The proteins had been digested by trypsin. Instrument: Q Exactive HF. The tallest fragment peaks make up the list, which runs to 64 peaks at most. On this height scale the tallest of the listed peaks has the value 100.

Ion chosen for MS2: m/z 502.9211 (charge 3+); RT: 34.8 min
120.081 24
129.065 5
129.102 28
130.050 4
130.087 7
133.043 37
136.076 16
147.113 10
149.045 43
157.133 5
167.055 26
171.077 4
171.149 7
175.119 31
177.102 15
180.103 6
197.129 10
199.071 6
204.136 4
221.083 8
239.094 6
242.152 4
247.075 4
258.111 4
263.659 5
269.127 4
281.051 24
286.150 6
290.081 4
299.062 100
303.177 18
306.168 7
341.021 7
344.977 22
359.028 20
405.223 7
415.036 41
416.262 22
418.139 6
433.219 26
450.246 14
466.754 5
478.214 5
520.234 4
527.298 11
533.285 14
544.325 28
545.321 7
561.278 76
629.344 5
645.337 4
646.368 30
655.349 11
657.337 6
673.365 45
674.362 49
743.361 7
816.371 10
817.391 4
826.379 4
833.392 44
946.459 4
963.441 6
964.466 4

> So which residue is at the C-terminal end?
R (arginine).

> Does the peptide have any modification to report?
Yep: carbamidomethylation on C6.

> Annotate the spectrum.
b4 561.278 | b5 674.362 | y5 673.365 | y6 833.392 | imm. C(cam) 133.043 | y1 175.119 | a5 646.368 | y4 544.325 | b3 433.219 | imm. F 120.081 | y3 416.262 | y2 303.177 | a4 533.285 | y5-H2O 655.349 | y4-NH3 527.298 | a3 405.223 | y2-NH3 286.150 | C[+57.0215]EQ internal 418.139 | b5-NH3 657.337 | b7 963.441 | EQ internal 258.111 | C[+57.0215]E internal 290.081 | QI internal 242.152

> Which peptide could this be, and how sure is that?
RFEQIC[+57.0215]EQIQR - 99%

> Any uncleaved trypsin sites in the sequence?
Number missed: 1, directly after R1.